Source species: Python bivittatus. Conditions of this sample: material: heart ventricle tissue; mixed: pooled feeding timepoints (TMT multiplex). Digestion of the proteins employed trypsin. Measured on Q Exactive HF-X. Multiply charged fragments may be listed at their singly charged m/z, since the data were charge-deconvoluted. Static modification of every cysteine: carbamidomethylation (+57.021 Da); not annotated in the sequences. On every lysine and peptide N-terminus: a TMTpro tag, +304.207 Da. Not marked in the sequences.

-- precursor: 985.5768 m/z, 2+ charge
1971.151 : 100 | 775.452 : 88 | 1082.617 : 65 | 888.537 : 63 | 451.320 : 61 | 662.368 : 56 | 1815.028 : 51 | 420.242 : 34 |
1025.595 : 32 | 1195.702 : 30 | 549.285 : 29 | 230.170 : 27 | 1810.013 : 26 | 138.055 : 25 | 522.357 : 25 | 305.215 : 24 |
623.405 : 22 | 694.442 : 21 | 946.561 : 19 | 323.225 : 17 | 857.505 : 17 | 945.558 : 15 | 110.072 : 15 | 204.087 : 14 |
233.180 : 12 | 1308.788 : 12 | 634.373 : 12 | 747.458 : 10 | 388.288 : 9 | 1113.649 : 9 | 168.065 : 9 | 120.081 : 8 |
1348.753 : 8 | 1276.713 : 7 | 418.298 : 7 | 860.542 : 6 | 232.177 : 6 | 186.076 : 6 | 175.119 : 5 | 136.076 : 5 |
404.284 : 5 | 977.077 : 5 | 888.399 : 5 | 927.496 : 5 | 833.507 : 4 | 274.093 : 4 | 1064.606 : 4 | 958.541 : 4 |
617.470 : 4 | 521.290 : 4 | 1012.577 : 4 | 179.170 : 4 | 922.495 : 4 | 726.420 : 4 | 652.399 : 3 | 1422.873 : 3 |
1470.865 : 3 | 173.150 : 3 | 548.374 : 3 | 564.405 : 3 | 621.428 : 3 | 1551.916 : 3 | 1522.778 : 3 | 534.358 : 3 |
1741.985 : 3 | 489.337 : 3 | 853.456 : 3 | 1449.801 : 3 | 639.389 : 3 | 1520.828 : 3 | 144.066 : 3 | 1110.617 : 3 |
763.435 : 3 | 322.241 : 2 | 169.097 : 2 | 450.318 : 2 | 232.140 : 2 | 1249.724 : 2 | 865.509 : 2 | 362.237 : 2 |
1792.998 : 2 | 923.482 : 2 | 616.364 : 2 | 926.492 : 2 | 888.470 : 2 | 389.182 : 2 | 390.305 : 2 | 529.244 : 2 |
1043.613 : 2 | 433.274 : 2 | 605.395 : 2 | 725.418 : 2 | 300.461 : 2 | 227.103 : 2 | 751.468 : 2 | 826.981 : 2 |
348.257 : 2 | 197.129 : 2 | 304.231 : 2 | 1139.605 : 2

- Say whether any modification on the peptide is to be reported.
  Yes, it bears deamidation on Q2.

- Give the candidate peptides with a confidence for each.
  DQ(deam)LLLGPAYATAK
Confidence: secure

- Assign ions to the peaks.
  775.452	b4
1082.617	y8
888.537	b5
451.320	y1
662.368	b3
420.242	b1
1025.595	y7
1195.702	y9
549.285	b2
522.357	y2
305.215	cleaved tag
623.405	y3
694.442	y4
857.505	y5
945.558	b6
1308.788	y10
634.373	a3
747.458	a4
1113.649	b8
1276.713	b9
860.542	a5
136.076	immonium Y
1064.606	y8-H2O
521.290	a2
169.097	internal-PA
389.182	internal-GPAY
605.395	y3-H2O

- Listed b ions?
  b1, b2, b3, b4, b5, b6, b8 and b9.

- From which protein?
  Trifunctional enzyme subunit beta, mitochondrial (HADHB, A0A9F2QAJ6), residues 348 to 360.